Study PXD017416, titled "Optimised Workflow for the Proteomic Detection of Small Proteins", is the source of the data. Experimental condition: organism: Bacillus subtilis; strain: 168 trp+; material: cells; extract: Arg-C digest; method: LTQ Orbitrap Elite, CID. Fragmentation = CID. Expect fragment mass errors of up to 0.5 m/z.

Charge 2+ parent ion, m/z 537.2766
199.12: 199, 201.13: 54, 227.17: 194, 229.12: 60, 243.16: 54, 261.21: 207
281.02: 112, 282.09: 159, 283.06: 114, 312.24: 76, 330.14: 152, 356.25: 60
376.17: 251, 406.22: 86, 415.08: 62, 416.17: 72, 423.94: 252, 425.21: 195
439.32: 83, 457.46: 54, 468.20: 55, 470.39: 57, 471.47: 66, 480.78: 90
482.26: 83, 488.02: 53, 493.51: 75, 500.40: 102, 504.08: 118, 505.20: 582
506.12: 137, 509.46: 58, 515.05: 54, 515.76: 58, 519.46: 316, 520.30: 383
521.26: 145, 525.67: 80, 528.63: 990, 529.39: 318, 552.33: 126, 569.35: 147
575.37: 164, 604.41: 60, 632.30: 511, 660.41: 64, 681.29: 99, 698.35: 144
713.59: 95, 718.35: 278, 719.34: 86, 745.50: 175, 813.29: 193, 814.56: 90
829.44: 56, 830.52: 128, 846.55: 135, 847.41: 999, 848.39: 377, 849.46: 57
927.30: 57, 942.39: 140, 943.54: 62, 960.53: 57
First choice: LLENVEN[Deamidated]NK
Assignment confidence: 0.95
Modifications: deamidation on N7
Precursor mass error: -1.3 ppm
Backbone bonds with an ion: 8 of 8
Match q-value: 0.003
Stretches of unproven order: none
Marked peaks:
| m/z | ion |
|---|---|
| 199.12 | a_2 |
| 227.17 | b_2 |
| 243.16 | y_2-18 |
| 261.21 | y_2 |
| 356.25 | b_3 |
| 376.17 | y_3 |
| 470.39 | b_4 |
| 480.78 | y_8(2+) |
| 505.20 | y_4 |
| 506.12 | y_4+i |
| 528.63 | precursor-18(2+) |
| 552.33 | b_5-17 |
| 569.35 | b_5 |
| 604.41 | y_5 |
| 681.29 | b_6-17 |
| 698.35 | b_6 |
| 718.35 | y_6 |
| 719.34 | y_6+i |
| 813.29 | b_7 |
| 829.44 | y_7-18 |
| 847.41 | y_7 |
| 848.39 | y_7+i |
| 927.30 | b_8 |
| 960.53 | y_8 |